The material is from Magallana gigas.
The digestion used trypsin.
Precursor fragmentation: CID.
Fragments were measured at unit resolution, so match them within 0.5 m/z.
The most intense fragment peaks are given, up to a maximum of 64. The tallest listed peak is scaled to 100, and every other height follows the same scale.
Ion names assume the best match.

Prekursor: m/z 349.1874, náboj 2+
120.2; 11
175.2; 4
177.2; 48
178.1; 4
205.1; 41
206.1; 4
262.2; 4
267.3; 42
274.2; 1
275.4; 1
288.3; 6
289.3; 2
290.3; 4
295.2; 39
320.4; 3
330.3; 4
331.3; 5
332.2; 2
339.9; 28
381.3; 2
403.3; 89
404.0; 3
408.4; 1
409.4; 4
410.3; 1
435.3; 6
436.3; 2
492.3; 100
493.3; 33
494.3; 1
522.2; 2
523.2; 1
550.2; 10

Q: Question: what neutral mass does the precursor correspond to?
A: 696.360 Da, from (m/z − 1.00728) × 2.

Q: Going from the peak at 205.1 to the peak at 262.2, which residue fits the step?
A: Observed difference: 57.1. Matching residue: glycine (G). Residue mass: 57.0.

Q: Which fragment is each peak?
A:
a2	177.2
b2	205.1
b3	262.2
b4	409.4
b4 isotope	410.3
y6	550.2

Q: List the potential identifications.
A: FGGFAAK 95%

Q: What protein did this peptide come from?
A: Acyl-CoA synthetase short-chain family member 3, mitochondrial (A0A8W8N0W1), residues 182 to 188 (shared; other genes: 2).

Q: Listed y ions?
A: y6.